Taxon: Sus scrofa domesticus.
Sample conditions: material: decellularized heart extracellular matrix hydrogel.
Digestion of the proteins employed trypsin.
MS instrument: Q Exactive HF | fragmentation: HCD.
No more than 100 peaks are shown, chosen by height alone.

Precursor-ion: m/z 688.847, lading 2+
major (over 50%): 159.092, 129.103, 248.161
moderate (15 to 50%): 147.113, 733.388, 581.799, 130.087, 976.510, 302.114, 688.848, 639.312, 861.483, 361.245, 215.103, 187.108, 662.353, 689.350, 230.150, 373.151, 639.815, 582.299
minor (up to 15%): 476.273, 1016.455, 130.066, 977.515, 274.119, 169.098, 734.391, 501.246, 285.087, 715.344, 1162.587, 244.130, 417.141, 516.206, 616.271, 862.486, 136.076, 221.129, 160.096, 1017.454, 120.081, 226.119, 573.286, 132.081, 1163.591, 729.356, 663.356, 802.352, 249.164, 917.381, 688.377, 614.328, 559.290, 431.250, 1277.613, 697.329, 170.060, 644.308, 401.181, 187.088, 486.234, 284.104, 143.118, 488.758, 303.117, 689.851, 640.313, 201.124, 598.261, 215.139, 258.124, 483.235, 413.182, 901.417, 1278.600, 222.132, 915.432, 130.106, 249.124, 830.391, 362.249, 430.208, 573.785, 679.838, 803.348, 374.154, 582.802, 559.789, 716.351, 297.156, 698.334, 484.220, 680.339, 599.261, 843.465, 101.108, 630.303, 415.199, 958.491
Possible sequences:
1. VDWDKAWDITK, confident, 99%
Calculated mass: 1375.6772 Da
Share of listed intensity explained: 83%
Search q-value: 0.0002
Precursor neutral mass: 1375.679 Da
Residues the ladder does not order: none
Assigned peaks: Imm-K 101.108 | y1-H2O 129.103 | y1-NH3 130.087 | y1-H2O iso1 130.106 | y1 147.113 | Imm-W 159.092 | Imm-W iso1 160.096 | a2 187.108 | b2 215.103 | int IT 215.139 | y2-H2O 230.150 | int DK 244.130 | y2 248.161 | y2 iso1 249.164 | int AW 258.124 | int DW-CO 274.119 | int DW 302.114 | int DW iso1 303.117 | y3 361.245 | y3 iso1 362.249 | int AWD 373.151 | int AWD iso1 374.154 | b3 401.181 | int WDI 415.199 | int DWD 417.141 | int WDK 430.208 | y7++ 431.250 | y4 476.273 | int AWDI 486.234 | y8++ 488.758 | int WDKA 501.246 | b4 516.206 | y9-NH3++ 573.286 | y9-NH3++ iso1 573.785 | y9++ 581.799 | y9++ iso1 582.299 | y9++ iso2 582.802 | y10-H2O++ 630.303 | y10++ 639.312 | y10++ iso1 639.815 | y10++ iso2 640.313 | b5 644.308 | y5 662.353 | y5 iso1 663.356 | p-H2O++ 679.838 | p-H2O++ iso1 680.339 | p++ 688.848 | p++ iso1 689.350 | p++ iso2 689.851 | b6-H2O 697.329 | b6-H2O iso1 698.334 | b6 715.344 | b6 iso1 716.351 | y6 733.388 | y6 iso1 734.391 | y7-H2O 843.465 | y7 861.483 | y7 iso1 862.486 | b7 901.417 | y8-H2O 958.491 | y8 976.510 | y8 iso1 977.515 | b8 1016.455 | b8 iso1 1017.454 | y9 1162.587 | y9 iso1 1163.591 | y10 1277.613